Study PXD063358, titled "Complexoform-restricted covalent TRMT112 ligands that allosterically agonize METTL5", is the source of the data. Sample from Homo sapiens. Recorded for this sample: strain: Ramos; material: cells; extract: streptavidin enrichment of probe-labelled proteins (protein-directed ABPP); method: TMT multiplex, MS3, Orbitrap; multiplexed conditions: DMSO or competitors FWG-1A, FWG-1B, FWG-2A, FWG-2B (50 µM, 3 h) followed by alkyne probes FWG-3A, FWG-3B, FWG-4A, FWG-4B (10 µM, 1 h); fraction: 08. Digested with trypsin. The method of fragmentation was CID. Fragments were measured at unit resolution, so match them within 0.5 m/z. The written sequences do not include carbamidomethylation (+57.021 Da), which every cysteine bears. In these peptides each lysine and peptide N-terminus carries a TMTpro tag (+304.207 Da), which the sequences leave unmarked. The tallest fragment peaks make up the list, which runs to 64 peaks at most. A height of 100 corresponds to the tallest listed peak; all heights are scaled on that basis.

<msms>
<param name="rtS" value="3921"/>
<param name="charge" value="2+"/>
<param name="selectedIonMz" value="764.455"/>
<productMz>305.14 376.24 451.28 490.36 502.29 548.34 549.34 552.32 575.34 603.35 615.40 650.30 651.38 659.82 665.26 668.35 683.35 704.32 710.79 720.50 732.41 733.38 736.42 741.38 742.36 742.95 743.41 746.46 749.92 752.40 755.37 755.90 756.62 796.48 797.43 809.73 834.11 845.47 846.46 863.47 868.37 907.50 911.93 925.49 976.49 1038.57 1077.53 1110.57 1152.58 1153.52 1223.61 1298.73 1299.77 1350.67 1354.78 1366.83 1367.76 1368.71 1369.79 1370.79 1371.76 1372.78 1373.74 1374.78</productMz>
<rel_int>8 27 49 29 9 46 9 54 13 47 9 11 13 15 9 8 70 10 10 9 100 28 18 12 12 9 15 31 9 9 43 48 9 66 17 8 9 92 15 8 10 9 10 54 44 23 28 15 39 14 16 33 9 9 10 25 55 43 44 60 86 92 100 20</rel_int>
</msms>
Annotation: 732.41 [b4]; 845.47 [b5]; 683.35 [y3]; 796.48 [y4]; 552.32 [y2]; 925.49 [y5]; 451.28 [y1]; 603.35 [b3]; 976.49 [b6]; 755.37 [parent-H2O++]; 1152.58 [y7]; 490.36 [b2]; 733.38 [b4 iso1]; 1077.53 [b7]; 376.24 [b1]; 1038.57 [y6]; 797.43 [y4 iso1]; 846.46 [b5 iso1]; 1153.52 [y7 iso1]; 575.34 [a3]; 665.26 [y3-H2O]; 907.50 [y5-H2O]
Shortlist:
#1 ANLEIMTK (almost certain)
Monoisotopic mass: 1526.8987 Da
Explained intensity: 47%
Bond coverage: 7 of 7
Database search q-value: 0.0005